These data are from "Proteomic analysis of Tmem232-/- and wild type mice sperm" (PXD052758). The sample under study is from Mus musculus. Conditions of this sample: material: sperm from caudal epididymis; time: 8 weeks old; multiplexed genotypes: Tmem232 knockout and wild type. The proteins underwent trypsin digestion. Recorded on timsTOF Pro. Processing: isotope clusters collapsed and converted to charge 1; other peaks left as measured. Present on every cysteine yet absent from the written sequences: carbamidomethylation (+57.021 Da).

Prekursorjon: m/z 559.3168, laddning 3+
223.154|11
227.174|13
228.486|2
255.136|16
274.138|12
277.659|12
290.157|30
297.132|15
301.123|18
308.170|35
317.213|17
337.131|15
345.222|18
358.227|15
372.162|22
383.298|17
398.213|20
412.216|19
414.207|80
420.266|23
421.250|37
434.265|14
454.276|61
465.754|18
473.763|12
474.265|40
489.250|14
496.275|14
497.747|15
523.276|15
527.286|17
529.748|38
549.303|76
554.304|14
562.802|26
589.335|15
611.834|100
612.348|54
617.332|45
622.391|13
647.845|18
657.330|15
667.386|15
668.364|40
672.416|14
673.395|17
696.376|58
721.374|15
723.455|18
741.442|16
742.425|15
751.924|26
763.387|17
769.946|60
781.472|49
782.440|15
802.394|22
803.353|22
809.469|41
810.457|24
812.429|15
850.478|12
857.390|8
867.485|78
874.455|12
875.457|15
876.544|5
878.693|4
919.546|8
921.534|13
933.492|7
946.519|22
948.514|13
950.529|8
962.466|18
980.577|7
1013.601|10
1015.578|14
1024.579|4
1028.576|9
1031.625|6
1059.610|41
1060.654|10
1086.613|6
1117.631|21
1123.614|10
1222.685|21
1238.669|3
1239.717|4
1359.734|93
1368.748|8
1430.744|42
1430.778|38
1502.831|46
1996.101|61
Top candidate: HGILQFLHIYHAVK, probability 99%
Precursor mass error: -4.3 ppm; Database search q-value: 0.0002; Neutral mass: 1674.929 Da; Stretches of unproven order: Q5-F6, V13-K14
Fragment ions:
ion	m/z
y(3)	317.21
y(4)	454.28
y(5)	617.33
y(7)	867.49
y(8)	980.58
y(12)^2	741.44
y(13)^2	769.95
b(3)	308.17
b(4)	421.25
b(6)	696.38
b(7)	809.47
b(8)	946.52
b(8)^2	473.76
b(9)	1059.61
b(10)	1222.69
b(10)^2	611.83
b(11)	1359.73
b(12)	1430.78
y(10)-NH3	1238.67
b(3)-H2O	290.16
a(7)	781.47